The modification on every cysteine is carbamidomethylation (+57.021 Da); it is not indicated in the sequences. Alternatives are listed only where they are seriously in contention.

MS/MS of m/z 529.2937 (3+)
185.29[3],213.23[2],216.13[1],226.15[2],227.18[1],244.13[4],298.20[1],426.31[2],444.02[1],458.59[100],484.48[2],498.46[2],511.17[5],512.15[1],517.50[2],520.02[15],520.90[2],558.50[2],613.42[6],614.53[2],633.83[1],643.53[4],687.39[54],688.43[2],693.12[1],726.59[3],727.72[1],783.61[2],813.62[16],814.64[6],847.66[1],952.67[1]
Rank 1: VIPEIDGK[Label:13C(6)15N(2)]LDGGAQR[Label:13C(6)15N(4)], probability 0.75
Fragment ions:
185.29[3] <n/a>,213.23[2] <b2>,216.13[1] <n/a>,226.15[2] <n/a>,227.18[1] <n/a>,244.13[4] <n/a>,298.20[1] <n/a>,426.31[2] <n/a>,444.02[1] <n/a>,458.59[100] <y13(3+)>,484.48[2] <n/a>,498.46[2] <n/a>,511.17[5] <n/a>,512.15[1] <n/a>,517.50[2] <n/a>,520.02[15] <n/a>,520.90[2] <n/a>,558.50[2] <n/a>,613.42[6] <y6>,614.53[2] <y6+i>,633.83[1] <n/a>,643.53[4] <n/a>,687.39[54] <y13(2+)>,688.43[2] <n/a>,693.12[1] <n/a>,726.59[3] <y7>,727.72[1] <y7+i>,783.61[2] <n/a>,813.62[16] <n/a>,814.64[6] <n/a>,847.66[1] <n/a>,952.67[1] <n/a>

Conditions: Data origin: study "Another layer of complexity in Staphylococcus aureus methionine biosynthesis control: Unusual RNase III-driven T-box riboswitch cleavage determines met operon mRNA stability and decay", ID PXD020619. Sample origin: Staphylococcus aureus subsp. aureus str. Newman. Experimental condition: strain: Newman; material: cells; medium: chemically defined medium without methionine; treatment: methionine addition after methionine deprivation; dose: 10 mM methionine. The digest was prepared with trypsin. Fragments were measured at unit resolution, so match them within 0.5 m/z.